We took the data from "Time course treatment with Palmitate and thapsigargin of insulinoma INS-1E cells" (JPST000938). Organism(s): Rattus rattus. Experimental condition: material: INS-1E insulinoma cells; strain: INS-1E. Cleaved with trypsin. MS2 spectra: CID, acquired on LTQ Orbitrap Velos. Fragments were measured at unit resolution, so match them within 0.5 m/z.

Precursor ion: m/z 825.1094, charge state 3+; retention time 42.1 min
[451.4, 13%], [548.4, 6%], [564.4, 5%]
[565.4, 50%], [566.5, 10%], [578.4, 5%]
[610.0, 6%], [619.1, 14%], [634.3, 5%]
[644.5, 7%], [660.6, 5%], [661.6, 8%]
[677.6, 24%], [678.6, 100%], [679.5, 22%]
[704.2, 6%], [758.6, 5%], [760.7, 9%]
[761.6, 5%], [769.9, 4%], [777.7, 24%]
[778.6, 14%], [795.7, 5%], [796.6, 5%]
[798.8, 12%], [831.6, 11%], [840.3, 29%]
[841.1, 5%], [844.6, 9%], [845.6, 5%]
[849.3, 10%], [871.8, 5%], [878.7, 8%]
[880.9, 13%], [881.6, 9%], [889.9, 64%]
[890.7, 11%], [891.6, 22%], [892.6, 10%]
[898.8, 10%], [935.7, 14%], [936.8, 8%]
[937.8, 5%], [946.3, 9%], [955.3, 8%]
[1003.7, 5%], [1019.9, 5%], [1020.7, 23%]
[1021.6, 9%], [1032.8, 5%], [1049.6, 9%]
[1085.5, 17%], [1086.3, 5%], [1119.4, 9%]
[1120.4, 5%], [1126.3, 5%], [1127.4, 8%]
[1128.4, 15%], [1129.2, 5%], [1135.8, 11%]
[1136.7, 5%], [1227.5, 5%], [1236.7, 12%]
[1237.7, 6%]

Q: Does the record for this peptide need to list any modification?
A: Yes, list an iTRAQ 8-plex tag on the N-terminus and an iTRAQ 8-plex tag on K18.

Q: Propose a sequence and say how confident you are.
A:
#1 (itraq8)-SGEVTLEDTSTNGTVINK(itraq8): secure

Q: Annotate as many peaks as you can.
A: 678.6 y3+, 889.9 b15-H2O++, 565.4 y2+, 777.7 y4+, 677.6 b4+, 1020.7 b7+, 891.6 b6+, 679.5 y3+ M+1, 619.1 b9++, 935.7 y6+, 451.4 y1+, 798.8 b13++, 1236.7 b9+, 1135.8 b8+, 898.8 b15++, 849.3 b14++, 566.5 y2+ M+1, 892.6 b6+ M+1, 1021.6 b7+ M+1, 946.3 b16-H2O++, 936.8 y6+ M+1, 955.3 b16++, 878.7 y5+, 548.4 y2-NH3+, 1136.7 b8+ M+1, 578.4 b3+